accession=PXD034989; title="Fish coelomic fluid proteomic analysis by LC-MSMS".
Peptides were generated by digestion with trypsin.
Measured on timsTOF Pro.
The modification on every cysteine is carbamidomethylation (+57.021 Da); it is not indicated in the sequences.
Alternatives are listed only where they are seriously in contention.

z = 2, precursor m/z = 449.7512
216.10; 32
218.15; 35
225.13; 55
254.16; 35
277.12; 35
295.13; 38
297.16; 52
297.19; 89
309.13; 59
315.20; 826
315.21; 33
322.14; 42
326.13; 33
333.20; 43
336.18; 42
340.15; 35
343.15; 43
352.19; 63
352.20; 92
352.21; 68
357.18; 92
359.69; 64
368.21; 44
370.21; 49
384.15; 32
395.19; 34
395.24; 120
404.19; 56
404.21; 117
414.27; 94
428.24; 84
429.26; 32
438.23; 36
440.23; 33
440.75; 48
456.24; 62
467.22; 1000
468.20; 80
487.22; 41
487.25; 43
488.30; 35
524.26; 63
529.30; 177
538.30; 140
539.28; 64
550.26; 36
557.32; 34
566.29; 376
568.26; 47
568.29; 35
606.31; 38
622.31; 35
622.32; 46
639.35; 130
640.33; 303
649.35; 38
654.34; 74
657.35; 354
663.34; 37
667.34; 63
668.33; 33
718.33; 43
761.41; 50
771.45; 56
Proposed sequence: QLQDVPAK [secure]
Modifications: none; Calculated monoisotopic mass: 897.4920 Da; Mass error: -4.6 ppm; Share of listed intensity explained: 61%; Bonds covered: 5 of 7
Identified fragments:
m/z 218.15: y2
m/z 315.20: y3
m/z 414.27: y4
m/z 529.30: y5
m/z 657.35: y6
m/z 370.21: b3
m/z 297.19: y3-H2O
m/z 639.35: y6-H2O
m/z 640.33: y6-NH3
m/z 225.13: b2-NH3
m/z 352.20: b3-H2O
m/z 467.22: b4-H2O
m/z 468.20: b4-NH3
m/z 566.29: b5-H2O
m/z 663.34: b6-H2O
m/z 440.75: parent-H2O++
m/z 456.24: int(LQDV)